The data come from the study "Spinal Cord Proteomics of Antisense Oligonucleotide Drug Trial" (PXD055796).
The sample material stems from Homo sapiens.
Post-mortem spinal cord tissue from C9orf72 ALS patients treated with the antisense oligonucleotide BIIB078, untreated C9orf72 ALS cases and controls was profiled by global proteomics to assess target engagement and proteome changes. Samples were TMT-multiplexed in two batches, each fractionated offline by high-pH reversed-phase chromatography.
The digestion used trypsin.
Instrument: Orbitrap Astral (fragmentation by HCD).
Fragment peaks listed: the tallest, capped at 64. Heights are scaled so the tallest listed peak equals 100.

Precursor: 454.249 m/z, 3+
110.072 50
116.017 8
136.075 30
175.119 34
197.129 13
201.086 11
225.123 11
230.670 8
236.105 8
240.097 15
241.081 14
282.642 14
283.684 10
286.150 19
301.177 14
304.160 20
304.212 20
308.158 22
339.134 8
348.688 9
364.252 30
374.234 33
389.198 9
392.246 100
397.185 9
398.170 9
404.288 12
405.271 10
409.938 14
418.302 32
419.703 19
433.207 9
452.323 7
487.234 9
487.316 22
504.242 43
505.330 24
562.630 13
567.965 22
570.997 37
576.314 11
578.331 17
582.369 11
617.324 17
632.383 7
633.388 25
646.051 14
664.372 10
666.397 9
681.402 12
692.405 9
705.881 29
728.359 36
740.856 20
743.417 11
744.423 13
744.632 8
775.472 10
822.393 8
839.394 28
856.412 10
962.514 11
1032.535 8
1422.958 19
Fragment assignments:
175.12 → y1
304.16 → y2
433.21 → y3
504.24 → y4
617.32 → y5
728.36 → y6
856.41 → y7
392.25 → b1
505.33 → b2
633.39 → b3
744.42 → b4
286.15 → y2-H2O
839.39 → y7-NH3
419.70 → y7-H2O^2+
487.32 → b2-H2O
364.25 → a1
Interpretation: (+304.21)-SLQQ(-17.03)LAEER
ID confidence: probable, 90%
Mods: a TMTpro tag on the N-terminus and ammonia loss on Q4
Monoisotopic mass: 1359.7319 Da
Backbone bonds with an ion: 8 of 8
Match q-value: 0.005
From protein: Spectrin alpha chain, non-erythrocytic 1 (SPTAN1, Q13813)
Protein's organism: Homo sapiens
Order not fixed by the main ion series: none